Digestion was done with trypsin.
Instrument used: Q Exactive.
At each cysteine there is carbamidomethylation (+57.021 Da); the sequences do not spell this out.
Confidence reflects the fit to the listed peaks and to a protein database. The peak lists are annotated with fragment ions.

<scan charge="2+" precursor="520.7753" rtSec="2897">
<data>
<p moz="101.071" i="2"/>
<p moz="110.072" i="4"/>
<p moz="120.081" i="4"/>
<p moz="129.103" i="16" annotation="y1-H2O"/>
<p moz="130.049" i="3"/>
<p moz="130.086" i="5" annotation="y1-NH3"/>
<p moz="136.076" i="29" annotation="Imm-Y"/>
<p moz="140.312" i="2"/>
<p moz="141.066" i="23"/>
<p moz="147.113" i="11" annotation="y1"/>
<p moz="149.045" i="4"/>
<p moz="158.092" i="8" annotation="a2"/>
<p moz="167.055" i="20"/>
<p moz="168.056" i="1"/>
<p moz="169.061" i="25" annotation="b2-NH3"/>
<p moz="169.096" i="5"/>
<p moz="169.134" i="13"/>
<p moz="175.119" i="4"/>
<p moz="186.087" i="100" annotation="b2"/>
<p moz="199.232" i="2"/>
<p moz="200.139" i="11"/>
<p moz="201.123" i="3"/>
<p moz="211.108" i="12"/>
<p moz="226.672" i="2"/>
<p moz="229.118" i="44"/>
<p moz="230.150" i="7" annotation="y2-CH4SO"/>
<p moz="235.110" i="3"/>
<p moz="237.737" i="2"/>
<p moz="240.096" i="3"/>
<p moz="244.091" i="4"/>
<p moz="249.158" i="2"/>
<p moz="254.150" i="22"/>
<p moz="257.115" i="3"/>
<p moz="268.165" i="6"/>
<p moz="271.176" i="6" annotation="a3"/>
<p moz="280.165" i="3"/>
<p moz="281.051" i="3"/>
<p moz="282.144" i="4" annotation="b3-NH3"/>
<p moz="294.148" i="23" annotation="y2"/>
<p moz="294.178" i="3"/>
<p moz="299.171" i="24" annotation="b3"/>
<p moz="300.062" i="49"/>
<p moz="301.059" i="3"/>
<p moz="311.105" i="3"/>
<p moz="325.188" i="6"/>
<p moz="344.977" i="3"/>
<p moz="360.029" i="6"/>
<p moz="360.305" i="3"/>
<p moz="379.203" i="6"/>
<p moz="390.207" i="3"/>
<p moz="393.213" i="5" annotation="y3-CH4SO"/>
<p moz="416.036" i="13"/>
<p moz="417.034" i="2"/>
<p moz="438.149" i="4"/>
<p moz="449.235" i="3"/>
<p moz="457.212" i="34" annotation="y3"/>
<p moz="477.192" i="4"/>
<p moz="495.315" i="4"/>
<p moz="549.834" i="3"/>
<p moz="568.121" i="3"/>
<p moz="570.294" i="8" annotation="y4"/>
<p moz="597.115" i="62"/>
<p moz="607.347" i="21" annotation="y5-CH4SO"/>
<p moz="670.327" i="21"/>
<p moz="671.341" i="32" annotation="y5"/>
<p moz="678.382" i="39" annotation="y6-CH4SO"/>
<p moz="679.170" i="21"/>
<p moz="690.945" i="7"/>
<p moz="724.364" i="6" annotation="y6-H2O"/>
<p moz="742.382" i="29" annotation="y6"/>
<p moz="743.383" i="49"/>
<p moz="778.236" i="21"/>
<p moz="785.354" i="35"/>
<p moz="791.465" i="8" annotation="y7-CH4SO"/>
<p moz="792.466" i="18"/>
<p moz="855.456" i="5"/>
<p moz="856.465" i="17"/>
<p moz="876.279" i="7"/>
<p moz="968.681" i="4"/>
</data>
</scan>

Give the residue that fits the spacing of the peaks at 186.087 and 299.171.
Taking the difference yields 113.084, in agreement with leucine or isoleucine (L/I), residue mass 113.084.

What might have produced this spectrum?
ANIATLYM(ox)K (0.99)